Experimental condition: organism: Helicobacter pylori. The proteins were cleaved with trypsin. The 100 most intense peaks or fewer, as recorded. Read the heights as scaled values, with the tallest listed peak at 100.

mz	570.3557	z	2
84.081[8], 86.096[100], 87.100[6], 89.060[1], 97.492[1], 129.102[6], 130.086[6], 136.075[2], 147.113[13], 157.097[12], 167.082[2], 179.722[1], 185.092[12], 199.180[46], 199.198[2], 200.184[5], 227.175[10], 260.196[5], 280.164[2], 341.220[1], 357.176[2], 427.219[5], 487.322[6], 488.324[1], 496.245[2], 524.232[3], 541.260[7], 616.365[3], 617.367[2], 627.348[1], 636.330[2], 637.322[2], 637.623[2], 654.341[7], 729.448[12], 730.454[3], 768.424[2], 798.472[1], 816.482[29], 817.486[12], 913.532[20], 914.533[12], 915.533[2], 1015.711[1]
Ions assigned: y1 +K 147.113, y2 +L 260.196, y4 +NL 487.322, y5 +E 616.365, y6 +L 729.448, y7 +S 816.482, y8 +P 913.532, b2 +LL 227.175, y1-H2O 129.102, y1-NH3 130.086, y7-H2O 798.472, a2 199.180, int(PS-CO) 157.097, int(PS-H2O) 167.082, int(PS) 185.092, int(NLL) 341.220, int(LEN) 357.176, int(PSLE) 427.219, int(PSLEN) 541.260, int(PSLENL) 654.341, immonium K-NH3 84.081, immonium L/I 86.096, immonium L/I isotope 87.100, a2 isotope 200.184, y4 isotope 488.324, y5 isotope 617.367, y6 isotope 730.454, y7 isotope 817.486, y8 isotope 914.533, y8 2nd isotope 915.533
Ranking: {"LLPSLENLLK": "99%"}
Modifications: none; Calculated mass: 1138.6962 Da; Precursor error: +0.6 ppm; Matched intensity: 94%; Cleavages seen: 7 of 9; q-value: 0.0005; From protein: Fumarate hydratase class II (fumC, O25883); Residues: 159-168; Organism: Helicobacter pylori; Order not fixed by the main ion series: N7-L8